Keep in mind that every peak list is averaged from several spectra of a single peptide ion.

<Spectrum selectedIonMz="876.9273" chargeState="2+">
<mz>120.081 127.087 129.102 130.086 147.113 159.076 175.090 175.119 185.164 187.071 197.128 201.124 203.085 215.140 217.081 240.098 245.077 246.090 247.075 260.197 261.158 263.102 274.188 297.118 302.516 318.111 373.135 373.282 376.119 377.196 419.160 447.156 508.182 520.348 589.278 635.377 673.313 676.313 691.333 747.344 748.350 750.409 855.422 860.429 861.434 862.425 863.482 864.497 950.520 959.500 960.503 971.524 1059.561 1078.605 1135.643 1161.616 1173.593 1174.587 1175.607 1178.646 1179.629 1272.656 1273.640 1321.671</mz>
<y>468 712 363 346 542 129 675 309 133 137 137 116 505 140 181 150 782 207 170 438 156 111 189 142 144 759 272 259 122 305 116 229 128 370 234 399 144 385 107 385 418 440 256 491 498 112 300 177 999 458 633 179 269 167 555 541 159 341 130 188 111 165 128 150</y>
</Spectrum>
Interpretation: AMDEQGK[Carbamyl]SLDDFLIK
Match confidence: almost certain, 99%
Calculated mass: 1751.8400 Da; Share of listed intensity explained: 54%; Backbone bonds with an ion: 12 of 14; Taxon: Escherichia coli; Residues whose order the peaks leave open: A1-M2, G6-K7
Peak annotations: [(120.081, "imm F"), (129.102, "y1-H2O"), (130.086, "y1-NH3"), (147.113, "y1"), (175.090, "a2"), (201.124, "SL internal"), (203.085, "b2"), (217.081, "DE-CO internal"), (245.077, "DE internal"), (247.075, "MD internal"), (260.197, "y2"), (261.158, "FL internal"), (263.102, "DF internal"), (318.111, "b3"), (373.135, "DEQ internal"), (373.282, "y3"), (376.119, "MDE internal"), (419.160, "a4"), (447.156, "b4"), (520.348, "y4"), (635.377, "y5"), (747.344, "b13^2"), (750.409, "y6"), (863.482, "y7"), (864.497, "y7 iso1"), (950.520, "y8"), (1161.616, "y10-NH3"), (1178.646, "y10"), (1179.629, "y10 iso1")]

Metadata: The sample was prepared from Escherichia coli. Fragmentation: HCD.